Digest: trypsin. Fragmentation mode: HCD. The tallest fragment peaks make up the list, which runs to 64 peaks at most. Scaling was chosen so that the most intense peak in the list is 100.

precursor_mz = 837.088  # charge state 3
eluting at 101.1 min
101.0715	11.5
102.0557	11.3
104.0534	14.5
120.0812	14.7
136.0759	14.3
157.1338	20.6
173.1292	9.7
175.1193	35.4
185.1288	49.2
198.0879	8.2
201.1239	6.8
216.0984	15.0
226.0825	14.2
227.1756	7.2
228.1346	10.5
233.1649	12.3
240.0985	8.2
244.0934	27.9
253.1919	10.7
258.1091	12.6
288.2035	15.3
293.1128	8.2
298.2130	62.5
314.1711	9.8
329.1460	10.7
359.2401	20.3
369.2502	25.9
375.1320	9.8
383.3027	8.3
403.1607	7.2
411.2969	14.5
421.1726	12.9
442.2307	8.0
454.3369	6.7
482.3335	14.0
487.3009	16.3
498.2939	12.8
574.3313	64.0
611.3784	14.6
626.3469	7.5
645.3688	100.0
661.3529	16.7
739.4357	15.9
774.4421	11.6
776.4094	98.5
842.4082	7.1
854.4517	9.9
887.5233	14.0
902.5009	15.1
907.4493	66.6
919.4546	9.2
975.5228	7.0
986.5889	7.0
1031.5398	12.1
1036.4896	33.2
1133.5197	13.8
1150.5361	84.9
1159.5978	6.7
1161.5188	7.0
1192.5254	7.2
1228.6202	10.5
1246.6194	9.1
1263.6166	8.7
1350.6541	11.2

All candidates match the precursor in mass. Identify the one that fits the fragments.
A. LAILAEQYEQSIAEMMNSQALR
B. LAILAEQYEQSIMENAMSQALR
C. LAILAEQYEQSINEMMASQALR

C; LAILAEQYEQSINEMMASQALR. Matched b and y ions stand at 18 for A, 19 for B and 21 for C.

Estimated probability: 99%
Annotated peaks:
101.0715,imm(Q)
102.0557,imm(E)
104.0534,imm(M)
136.0759,imm(Y)
157.1338,a2
173.1292,internal SI-CO
175.1193,y1
185.1288,b2
198.0879,internal QS-H2O
201.1239,internal SI
216.0984,internal QS
226.0825,internal NE-H2O
227.1756,internal IL
228.1346,internal IN
240.0985,internal EQ-H2O
244.0934,internal NE
258.1091,internal EQ
288.2035,y2
293.1128,internal YE
298.2130,b3
314.1711,internal LAE
329.1460,internal AEQ
359.2401,y3
369.2502,internal AILA
375.1320,internal NEM
383.3027,a4
403.1607,internal EQY-H2O
411.2969,b4
421.1726,internal EQY
442.2307,internal LAEQ
454.3369,a5
482.3335,b5
487.3009,y4
574.3313,y5
611.3784,b6
645.3688,y6
739.4357,b7
776.4094,y7
902.5009,b8
907.4493,y8
1031.5398,b9
1036.4896,y9
1133.5197,y10-NH3
1150.5361,y10
1159.5978,b10
1228.6202,b11-H2O
1263.6166,y11
1350.6541,y12